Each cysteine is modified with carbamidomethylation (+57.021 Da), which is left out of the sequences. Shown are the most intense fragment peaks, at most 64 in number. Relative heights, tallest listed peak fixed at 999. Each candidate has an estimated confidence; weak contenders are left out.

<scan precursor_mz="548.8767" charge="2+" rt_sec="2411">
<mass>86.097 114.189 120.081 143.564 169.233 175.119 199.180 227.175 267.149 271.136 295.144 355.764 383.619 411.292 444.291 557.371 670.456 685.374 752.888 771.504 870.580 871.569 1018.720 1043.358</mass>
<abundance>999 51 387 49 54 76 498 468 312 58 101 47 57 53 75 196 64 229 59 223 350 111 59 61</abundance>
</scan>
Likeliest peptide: ILVTLIGVLR, probability 50% / ILVTLLGVLR, probability 50%
These differ only by I and L, which have the same mass.
Neutral mass: 1095.739 Da
Annotated peaks for the first candidate: imm(L/I) 86.097, y1 175.119, a2 199.180, b2 227.175, y4 444.291, y5 557.371, y6 670.456, y7 771.504, y8 870.580

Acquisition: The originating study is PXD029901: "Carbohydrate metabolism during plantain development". The sample is from Musa AAB Group. Fruit pulp proteomes of two plantain banana cultivars were followed from bunch emergence to maturity to study starch and sugar synthesis and breakdown. Five plants per cultivar were sampled repeatedly, one fruit per plant, at successive weeks after bunch emergence (6 to 12 weeks analysed by proteomics), combined with metabolite quantification and flux modelling. Digestion was done with trypsin. Spectra from Q Exactive.